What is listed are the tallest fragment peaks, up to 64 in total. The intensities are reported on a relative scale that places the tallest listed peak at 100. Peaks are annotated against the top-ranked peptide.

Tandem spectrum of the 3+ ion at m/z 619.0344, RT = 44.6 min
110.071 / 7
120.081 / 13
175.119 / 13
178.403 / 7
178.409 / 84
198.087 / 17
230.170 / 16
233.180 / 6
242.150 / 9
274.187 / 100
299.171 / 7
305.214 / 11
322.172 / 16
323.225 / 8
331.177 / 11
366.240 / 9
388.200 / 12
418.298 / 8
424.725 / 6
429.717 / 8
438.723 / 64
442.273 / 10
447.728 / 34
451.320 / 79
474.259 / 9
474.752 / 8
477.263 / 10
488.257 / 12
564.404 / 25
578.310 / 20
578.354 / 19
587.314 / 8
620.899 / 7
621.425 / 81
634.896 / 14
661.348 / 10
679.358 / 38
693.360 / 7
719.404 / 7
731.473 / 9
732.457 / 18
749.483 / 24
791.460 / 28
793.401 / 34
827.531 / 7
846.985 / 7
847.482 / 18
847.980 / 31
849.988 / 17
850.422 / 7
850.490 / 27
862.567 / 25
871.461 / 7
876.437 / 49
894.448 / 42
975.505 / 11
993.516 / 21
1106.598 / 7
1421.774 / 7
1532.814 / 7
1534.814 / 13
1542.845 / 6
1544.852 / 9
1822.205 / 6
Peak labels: 242.15 (LQ internal), 299.17 (LQG internal), 305.21 (cleaved tag), 451.32 (y1), 477.26 (b2), 564.40 (y2), 578.31 (b3), 621.43 (y3), 661.35 (b4-H2O), 679.36 (b4), 731.47 (y4-H2O), 732.46 (y4-NH3), 749.48 (y4), 793.40 (b5), 862.57 (y5), 876.44 (b6-H2O), 894.45 (b6), 975.51 (b7-H2O), 993.52 (b7), 1106.60 (b8)
Putative peptide: [+304.2071]-GDTTNTVLQGLK[+304.2071]
Confidence: high, 90%
Modified residues: a TMTpro tag on the N-terminus and a TMTpro tag on K12 | Elemental formula: C68[13C]14H141N17[15N]4O26 | Theoretical neutral mass: 1854.0708 Da | Mass error: +5.7 ppm | Share of listed intensity explained: 42% | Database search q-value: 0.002

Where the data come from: The sample originates from Homo sapiens. The sample: strain: HCT116; material: cell lysate; extract: soluble fraction after 48-58 °C heat gradient; multiplexed treatments: water control, O-acetyl-ADP-ribose, ADP-ribose, nicotinamide, NAD, AMP (1 mM each). The digest was prepared with trypsin. Instrument: Orbitrap Fusion Lumos, HCD.